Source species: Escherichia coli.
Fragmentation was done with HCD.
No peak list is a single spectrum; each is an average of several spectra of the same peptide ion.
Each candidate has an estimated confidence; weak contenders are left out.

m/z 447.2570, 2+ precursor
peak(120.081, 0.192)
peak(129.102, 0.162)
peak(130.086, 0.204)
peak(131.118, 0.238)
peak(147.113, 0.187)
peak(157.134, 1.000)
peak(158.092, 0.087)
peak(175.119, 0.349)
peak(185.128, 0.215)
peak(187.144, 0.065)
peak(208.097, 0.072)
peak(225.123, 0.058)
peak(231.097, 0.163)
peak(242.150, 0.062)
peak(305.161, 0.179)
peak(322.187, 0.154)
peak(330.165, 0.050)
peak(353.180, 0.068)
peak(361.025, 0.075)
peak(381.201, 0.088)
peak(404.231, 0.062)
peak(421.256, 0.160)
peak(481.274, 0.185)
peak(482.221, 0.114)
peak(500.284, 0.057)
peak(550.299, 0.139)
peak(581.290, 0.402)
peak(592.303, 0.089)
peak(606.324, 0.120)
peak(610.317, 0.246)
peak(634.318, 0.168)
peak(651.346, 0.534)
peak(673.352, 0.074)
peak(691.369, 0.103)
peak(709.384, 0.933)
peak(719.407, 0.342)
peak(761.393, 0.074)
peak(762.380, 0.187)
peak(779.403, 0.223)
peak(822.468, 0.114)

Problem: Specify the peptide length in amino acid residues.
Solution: It contains 9 residues.

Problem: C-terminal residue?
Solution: Lysine, K.

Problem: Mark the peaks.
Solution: y5 (481.274); y6 (610.317); y7 (709.384); y8 (822.468); b2 (185.128); y6-H2O (592.303); y7-H2O (691.369); a2 (157.134); int AGL (242.150)

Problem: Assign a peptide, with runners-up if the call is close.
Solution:
#1 AIVEAAGLK and a sodium ion in place of a proton (+21.982 Da), position not fixed by the fragments | 0.99

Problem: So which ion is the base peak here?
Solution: m/z 157.134 corresponds to a2, i.e. the first 2 residues (AI), charge 1+, minus CO.

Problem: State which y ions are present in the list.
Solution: y5, y6, y7 and y8.

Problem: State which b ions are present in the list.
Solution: b2.

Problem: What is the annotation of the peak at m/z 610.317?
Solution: The ion y6 gives the peak at m/z 610.317; it corresponds to the last 6 residues (EAAGLK), charge 1+.